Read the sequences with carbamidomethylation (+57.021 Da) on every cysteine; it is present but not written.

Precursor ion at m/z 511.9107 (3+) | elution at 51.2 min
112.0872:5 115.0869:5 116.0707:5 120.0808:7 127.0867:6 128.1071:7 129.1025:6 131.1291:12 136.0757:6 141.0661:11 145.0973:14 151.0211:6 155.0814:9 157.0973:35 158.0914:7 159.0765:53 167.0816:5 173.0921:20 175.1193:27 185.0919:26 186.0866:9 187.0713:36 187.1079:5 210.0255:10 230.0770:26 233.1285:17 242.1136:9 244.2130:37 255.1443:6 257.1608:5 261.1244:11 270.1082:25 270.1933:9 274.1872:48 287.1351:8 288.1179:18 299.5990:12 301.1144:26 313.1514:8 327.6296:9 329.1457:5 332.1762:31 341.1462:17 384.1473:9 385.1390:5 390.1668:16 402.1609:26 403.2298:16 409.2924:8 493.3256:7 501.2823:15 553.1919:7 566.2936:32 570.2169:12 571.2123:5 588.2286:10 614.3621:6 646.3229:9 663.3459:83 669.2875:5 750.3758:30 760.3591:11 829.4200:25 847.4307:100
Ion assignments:
112.0872  immonium R-NH3
136.0757  immonium Y
145.0973  int. AT-CO
155.0814  int. AT-H2O
157.0973  int. PS-CO
158.0914  y1-NH3
159.0765  a2
167.0816  int. PS-H2O
173.0921  int. AT
175.1193  y1
185.0919  int. PS
186.0866  int. AN
187.0713  b2
230.0770  int. ND
233.1285  int. PY-CO
257.1608  y2-NH3
261.1244  int. PY
270.1082  b3-H2O
274.1872  y2
287.1351  int. TAN
288.1179  b3
301.1144  int. AND
329.1457  int. NDV
332.1762  y5 2+
341.1462  b4-H2O
390.1668  int. PYE
402.1609  int. TAND
403.2298  y3
566.2936  y4
570.2169  b6-H2O
588.2286  b6
646.3229  y5-NH3
663.3459  y5
669.2875  b7-H2O
750.3758  y6
829.4200  y7-H2O
847.4307  y7
First choice: DATANDVPSPYEVR
Confidence: 0.99
Runners-up: none
Chemical formula: C65H100N18O25; Monoisotopic mass: 1532.7107 Da; Intensity explained: 78%; Backbone bonds with an ion: 10 of 13; Protein: Protein disulfide-isomerase A3 (PDIA3, P30101); Protein positions: 435-448; Organism: Homo sapiens; Order not fixed by the main ion series: D1-A2, A4-D6

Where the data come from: Organism of origin: Homo sapiens. Sample conditions: material: primary macrophages; treatment: uninfected; time: 6 h; extract: phosphopeptide enrichment (iron affinity); method: Q Exactive positive DDA top10 HCD, 110 min gradient. Spectra were acquired by HCD fragmentation.